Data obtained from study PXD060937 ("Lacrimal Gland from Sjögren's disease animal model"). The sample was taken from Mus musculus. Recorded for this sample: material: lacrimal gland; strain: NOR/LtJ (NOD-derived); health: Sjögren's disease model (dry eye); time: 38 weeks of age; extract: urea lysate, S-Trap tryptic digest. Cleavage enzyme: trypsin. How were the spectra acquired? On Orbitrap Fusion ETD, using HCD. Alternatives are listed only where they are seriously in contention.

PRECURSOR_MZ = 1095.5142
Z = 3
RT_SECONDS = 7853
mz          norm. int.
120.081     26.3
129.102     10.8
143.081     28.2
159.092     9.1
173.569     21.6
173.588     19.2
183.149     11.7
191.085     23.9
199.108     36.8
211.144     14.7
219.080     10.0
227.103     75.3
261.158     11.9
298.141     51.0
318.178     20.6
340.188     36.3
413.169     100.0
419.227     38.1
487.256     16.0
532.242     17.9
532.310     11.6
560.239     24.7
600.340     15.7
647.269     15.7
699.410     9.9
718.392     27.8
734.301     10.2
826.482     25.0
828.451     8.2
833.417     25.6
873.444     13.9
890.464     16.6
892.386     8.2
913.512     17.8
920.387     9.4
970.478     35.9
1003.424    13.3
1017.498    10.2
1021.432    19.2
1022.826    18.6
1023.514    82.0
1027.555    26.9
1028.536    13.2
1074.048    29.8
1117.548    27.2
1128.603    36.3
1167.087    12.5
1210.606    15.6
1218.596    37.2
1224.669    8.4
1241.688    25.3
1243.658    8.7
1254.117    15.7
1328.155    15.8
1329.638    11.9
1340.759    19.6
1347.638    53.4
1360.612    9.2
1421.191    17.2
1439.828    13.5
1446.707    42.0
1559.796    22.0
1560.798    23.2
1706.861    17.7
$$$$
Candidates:
* SMPEADFSSWTPLEFLVETFHDWITGNK [confident]
Mods: none
Molecular formula: C152H214N34O46S
Precursor error: +1.1 ppm
Share of listed intensity explained: 66%
Cleavages seen: 18 of 27
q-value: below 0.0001
Taxon: Mus musculus
Precursor neutral mass: 3283.521 Da
Order not shown by the fragments: S1-M2, P3-F7, T11-E14, N27-K28
Peak annotations: 413.17 = int. PEAD, 227.10 = int. PE, 1347.64 = y11, 298.14 = int. PEA, 1446.71 = y12, 419.23 = y4, 1218.60 = y10, 199.11 = int. TP, 340.19 = int. PLE, 970.48 = y8, 1074.05 = y18²⁺, 718.39 = y6, 1117.55 = y9, 120.08 = immonium F, 833.42 = y7, 560.24 = int. PEADF, 191.09 = a2, 1560.80 = y13 isotope, 1559.80 = y13, 318.18 = y3, 1022.83 = y26³⁺, 1706.86 = y14, 487.26 = int. PLEF, 1254.12 = y21²⁺, 600.34 = int. PLEFL, 647.27 = int. PEADFS, 1210.61 = y20²⁺, 211.14 = int. PL, 1167.09 = y19²⁺, 261.16 = y2, 1329.64 = y11-H2O, 183.15 = int. PL-CO, 532.31 = y5, 129.10 = y1-H2O, 219.08 = b2, 699.41 = int. PLEFLV, 159.09 = immonium W